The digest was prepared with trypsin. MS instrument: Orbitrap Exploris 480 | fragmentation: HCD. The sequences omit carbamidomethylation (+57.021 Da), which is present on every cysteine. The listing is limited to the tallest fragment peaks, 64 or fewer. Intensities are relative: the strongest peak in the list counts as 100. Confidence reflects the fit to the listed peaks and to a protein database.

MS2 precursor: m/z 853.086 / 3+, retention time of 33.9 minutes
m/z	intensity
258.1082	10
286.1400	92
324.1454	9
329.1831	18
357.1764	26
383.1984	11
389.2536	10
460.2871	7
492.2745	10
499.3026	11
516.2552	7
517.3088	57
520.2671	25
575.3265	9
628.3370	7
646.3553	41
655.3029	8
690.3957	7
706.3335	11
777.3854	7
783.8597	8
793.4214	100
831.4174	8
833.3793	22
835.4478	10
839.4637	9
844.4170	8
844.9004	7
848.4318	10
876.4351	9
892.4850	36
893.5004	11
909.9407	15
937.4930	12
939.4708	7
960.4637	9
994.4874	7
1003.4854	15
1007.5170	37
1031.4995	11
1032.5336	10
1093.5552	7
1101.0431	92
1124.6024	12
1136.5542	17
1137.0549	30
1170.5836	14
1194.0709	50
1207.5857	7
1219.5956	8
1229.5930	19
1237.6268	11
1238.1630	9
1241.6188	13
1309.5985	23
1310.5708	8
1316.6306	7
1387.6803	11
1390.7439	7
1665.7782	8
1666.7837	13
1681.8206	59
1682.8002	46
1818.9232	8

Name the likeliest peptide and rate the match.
{"VADAPVWHPDVEAYDVFEGATLR": "99%"}

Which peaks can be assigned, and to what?
* 389.2536 = y3
* 460.2871 = y4
* 517.3088 = y5
* 646.3553 = y6
* 793.4214 = y7
* 892.4850 = y8
* 1007.5170 = y9
* 1170.5836 = y10
* 1241.6188 = y11
* 1681.8206 = y15
* 909.9407 = y16++
* 1101.0431 = y19++
* 1136.5542 = y20++
* 1194.0709 = y21++
* 1229.5930 = y22++
* 286.1400 = b3
* 357.1764 = b4
* 876.4351 = b8
* 1316.6306 = b12
* 1387.6803 = b13
* 1665.7782 = b15
* 833.3793 = b15++
* 499.3026 = y5-H2O
* 628.3370 = y6-H2O
* 329.1831 = a4
* 258.1082 = internal-ADA
* 324.1454 = internal-WH
* 520.2671 = internal-PVWH
* 1137.0549 = y20++ 13C
* 1666.7837 = b15 13C

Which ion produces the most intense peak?
The ion y7 gives the peak at m/z 793.4214; it corresponds to the last 7 residues (FEGATLR), charge 1+.